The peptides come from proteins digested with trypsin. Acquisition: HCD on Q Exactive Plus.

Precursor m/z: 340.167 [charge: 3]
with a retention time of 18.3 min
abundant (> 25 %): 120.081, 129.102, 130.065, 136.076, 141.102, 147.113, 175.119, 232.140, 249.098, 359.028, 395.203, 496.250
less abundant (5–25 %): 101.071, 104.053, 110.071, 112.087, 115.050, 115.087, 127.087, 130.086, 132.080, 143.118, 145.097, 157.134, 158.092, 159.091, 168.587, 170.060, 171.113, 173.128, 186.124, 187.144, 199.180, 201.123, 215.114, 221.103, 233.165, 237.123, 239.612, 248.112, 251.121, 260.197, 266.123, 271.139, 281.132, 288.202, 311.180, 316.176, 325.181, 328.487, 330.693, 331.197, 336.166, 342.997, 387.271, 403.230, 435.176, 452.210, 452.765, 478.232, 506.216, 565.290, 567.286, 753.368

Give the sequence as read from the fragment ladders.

The precursor is at m/z 340.167, its charge is 3+, and its neutral mass is 1017.479 Da.

Stepping through the y ions from the C-terminus, beginning from water plus a proton (19.018):
y1 175.119: +156.101 = R
y2 232.140: +57.021 = G
y3 395.203: +163.063 = Y
y4 496.250: +101.047 = T
y5 567.286: +71.036 = A
y6 753.368: +186.082 = W
From the end of the y ladder to the whole peptide (MH+): 265.12 = tentatively H + Q, order unknown

That gives [265.12 Da]WATYGR; these steps do not settle the rest.

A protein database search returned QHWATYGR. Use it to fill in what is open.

265.12 = QH (calculated 265.117)
Whole peptide: calculated 1017.478 Da, measured 1017.479.

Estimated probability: 0.99
Explained peaks: Y immonium (136.076), y3 (395.203), y2 (232.140), b2-NH3 (249.098), y1 (175.119), y4 (496.250), H immonium (110.071), W immonium (159.091), b3-NH3 (435.176), b4-NH3 (506.216), y1-NH3 (158.092), a1 (101.071), y2-NH3 (215.114), b2-H2O (248.112), b2 (266.123), y6 (753.368), y5 (567.286), R-NH3 immonium (112.087)